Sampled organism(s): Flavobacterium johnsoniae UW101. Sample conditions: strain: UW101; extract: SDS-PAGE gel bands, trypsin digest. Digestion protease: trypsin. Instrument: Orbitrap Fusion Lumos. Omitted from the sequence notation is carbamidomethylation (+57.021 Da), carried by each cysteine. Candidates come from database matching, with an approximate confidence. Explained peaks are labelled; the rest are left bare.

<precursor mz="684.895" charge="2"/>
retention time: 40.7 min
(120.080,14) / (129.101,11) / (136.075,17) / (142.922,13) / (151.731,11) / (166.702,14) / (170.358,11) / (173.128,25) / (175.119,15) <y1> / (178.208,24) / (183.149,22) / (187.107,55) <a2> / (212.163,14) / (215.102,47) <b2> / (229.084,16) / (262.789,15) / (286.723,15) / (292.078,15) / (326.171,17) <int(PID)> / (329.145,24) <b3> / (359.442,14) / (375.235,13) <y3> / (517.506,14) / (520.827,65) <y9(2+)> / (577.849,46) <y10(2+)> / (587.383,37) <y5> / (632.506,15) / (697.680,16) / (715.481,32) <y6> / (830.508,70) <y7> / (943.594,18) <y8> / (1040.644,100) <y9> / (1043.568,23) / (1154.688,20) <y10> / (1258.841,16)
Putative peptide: DVNPIDKVISIR (very high, 99%)
Theoretical neutral mass: 1367.7773 Da; Intensity explained: 62%; Source protein: ABC transport system permease protein (Fjoh_5053, A5F9R6); Position in protein: 178-189; Taxon: Flavobacterium johnsoniae